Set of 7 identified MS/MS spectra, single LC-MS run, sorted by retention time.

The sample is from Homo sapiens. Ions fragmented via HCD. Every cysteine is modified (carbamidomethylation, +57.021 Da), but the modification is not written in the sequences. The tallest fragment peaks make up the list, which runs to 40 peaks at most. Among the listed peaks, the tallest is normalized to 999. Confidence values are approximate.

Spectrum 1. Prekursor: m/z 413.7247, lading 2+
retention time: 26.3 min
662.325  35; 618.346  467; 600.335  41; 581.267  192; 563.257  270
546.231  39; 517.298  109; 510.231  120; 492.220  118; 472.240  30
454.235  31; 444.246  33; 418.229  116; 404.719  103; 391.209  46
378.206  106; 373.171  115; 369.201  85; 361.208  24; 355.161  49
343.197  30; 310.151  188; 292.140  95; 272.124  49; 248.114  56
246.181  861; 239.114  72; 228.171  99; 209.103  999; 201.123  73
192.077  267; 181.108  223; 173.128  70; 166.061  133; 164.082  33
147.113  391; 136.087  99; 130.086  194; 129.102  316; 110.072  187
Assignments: y1 147.113; y2 246.181; y3 361.208; y4 418.229; y5 517.298; y6 618.346; y7^2 378.206; b2 209.103; b3 310.151; b6 581.267; y1-H2O 129.102; y1-NH3 130.086; y2-H2O 228.171; y3-H2O 343.197; y6-H2O 600.335; y7-H2O^2 369.201; b3-H2O 292.140; b4-H2O 391.209; b6-H2O 563.257; b7-H2O 662.325; a2 181.108; p-H2O^2 404.719; internal-TV-CO 173.128; internal-TV 201.123; internal-HT 239.114; internal-VGD 272.124; internal-TVGD 373.171; Imm-H 110.072
Possible sequences:
* AHTVGDVK (prob. 0.99)
Modifications: none | Backbone bonds with an ion: 7 of 7 | Organism: Homo sapiens

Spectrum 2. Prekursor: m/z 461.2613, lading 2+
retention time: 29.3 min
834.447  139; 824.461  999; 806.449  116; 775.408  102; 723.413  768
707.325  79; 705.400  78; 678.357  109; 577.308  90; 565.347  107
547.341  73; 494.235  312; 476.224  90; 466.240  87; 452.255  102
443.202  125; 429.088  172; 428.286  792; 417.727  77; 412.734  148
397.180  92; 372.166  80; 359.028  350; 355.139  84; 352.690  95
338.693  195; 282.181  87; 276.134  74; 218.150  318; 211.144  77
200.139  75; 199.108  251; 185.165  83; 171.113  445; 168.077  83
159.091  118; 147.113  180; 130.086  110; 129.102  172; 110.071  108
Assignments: y1 147.113; y2 218.150; y4 428.286; y5 565.347; y7 723.413; y8 824.461; y8^2 412.734; b2 199.108; b5 494.235; b7^2 352.690; b8 775.408; y1-H2O 129.102; y1-NH3 130.086; y2-H2O 200.139; y7-H2O 705.400; y8-H2O 806.449; b5-H2O 476.224; a2 171.113; a5 466.240; p-H2O^2 452.255; internal-PL 211.144; internal-PLA 282.181; internal-TGTH 397.180; Imm-H 110.071
Possible sequences:
* PTGTHPLAK (prob. 0.99)
Modifications: none | Backbone bonds with an ion: 6 of 8 | Organism: Homo sapiens

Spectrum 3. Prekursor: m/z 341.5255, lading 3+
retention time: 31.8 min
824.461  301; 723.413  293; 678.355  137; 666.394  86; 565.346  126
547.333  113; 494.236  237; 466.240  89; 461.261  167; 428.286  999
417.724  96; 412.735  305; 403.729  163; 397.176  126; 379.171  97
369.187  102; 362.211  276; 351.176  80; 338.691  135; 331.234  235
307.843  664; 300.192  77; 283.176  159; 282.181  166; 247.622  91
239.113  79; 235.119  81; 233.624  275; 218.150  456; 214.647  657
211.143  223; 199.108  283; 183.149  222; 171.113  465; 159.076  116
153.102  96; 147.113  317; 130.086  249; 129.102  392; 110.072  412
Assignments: y1 147.113; y2 218.150; y3 331.234; y4 428.286; y4^2 214.647; y5 565.346; y5^2 283.176; y6 666.394; y7 723.413; y7^2 362.211; y8 824.461; y8^2 412.735; y9^2 461.261; y9^3 307.843; b2 199.108; y1-H2O 129.102; y1-NH3 130.086; y8-H2O^2 403.729; a2 171.113; internal-TG 159.076; internal-PL-CO 183.149; internal-PL 211.143; internal-HP 235.119; internal-TH 239.113; internal-PLA 282.181; internal-PTGTH 494.236; Imm-H 110.072
Possible sequences:
* TPTGTHPLAK (prob. 0.99)
Modifications: none | Backbone bonds with an ion: 9 of 9 | Organism: Homo sapiens

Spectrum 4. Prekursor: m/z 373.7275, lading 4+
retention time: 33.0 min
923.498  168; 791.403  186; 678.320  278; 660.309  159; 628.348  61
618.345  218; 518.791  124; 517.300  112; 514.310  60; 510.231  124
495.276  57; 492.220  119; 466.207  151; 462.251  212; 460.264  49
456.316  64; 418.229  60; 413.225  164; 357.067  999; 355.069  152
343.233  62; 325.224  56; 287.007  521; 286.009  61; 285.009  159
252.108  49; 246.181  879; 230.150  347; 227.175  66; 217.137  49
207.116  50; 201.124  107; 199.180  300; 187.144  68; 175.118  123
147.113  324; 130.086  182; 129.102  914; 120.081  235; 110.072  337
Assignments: y1 147.113; y2 246.181; y4 418.229; y5 517.300; y6 618.345; y9 923.498; y9^2 462.251; y10^2 518.791; b2 227.175; b4 456.316; y1-H2O 129.102; y1-NH3 130.086; a2 199.180; internal-LTK-H2O 325.224; internal-LTK 343.233; Imm-H 110.072
Possible sequences:
* LLTKLPAHTVGDVK (prob. 0.99)
Modifications: none | Backbone bonds with an ion: 8 of 13 | Organism: Homo sapiens

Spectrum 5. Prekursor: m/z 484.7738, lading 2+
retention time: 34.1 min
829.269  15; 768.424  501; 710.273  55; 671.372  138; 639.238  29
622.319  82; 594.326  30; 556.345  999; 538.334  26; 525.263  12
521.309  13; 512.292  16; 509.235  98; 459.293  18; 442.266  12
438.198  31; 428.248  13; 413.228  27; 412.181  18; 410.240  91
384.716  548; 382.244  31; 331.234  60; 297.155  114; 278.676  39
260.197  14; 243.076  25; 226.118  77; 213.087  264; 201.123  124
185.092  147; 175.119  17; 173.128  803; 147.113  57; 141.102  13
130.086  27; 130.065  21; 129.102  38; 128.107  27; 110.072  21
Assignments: y1 147.113; y2 260.197; y3 331.234; y4 459.293; y5 556.345; y5^2 278.676; y6 671.372; y7 768.424; y7^2 384.716; b2 201.123; y1-H2O 129.102; y1-NH3 130.086; y4-NH3 442.266; a2 173.128; internal-PD-CO 185.092; internal-PD 213.087; internal-PQ 226.118; internal-PQA 297.155; internal-PQAL 410.240; internal-DPQA 412.181; internal-PDPQ 438.198; internal-PDPQA 509.235; internal-PDPQAL 622.319
Possible sequences:
* SLPDPQALK (prob. 0.99)
Modifications: none | Backbone bonds with an ion: 7 of 8 | Organism: Homo sapiens

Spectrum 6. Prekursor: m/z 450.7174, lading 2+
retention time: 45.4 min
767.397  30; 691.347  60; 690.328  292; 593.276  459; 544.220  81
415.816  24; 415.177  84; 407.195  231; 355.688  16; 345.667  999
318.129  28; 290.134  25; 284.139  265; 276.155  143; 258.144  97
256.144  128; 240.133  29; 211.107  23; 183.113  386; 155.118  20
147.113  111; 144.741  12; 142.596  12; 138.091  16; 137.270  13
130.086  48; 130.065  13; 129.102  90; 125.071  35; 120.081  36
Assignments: y1 147.113; y2 276.155; y3 407.195; y4 593.276; y5 690.328; y5^2 345.667; b2 211.107; y1-H2O 129.102; y1-NH3 130.086; y2-H2O 258.144; a2 183.113; internal-PW-CO 256.144; internal-PW 284.139; internal-WM-CO 290.134; internal-WM 318.129; internal-PWM 415.177; internal-PWME 544.220
Possible sequences:
* [Gln->pyro-Glu]-QVPWMEK (prob. 0.99)
Modifications: cyclisation to pyroglutamate on the N-terminus | Backbone bonds with an ion: 5 of 6 | Organism: Homo sapiens

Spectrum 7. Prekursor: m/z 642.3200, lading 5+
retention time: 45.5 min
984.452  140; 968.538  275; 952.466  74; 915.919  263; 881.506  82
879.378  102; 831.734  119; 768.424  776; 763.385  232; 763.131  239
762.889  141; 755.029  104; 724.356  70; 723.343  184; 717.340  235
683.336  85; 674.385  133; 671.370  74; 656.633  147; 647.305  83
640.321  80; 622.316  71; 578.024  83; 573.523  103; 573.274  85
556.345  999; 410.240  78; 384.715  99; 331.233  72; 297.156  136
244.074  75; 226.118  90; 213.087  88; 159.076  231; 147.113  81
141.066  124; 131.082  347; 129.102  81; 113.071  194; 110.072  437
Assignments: y1 147.113; y3 331.233; y5 556.345; y6 671.370; y7 768.424; y7^2 384.715; y8 881.506; y9 968.538; y1-H2O 129.102; internal-PD 213.087; internal-PQ 226.118; internal-PQA 297.156; internal-PQAL 410.240; internal-PDPQAL 622.316; Imm-H 110.072
Possible sequences:
* [Acetyl]-TCEQGPHQVPWMEKAPAHLSLPDPQALK (prob. 0.90)
Modifications: acetylation on the N-terminus | Backbone bonds with an ion: 7 of 27 | Organism: Homo sapiens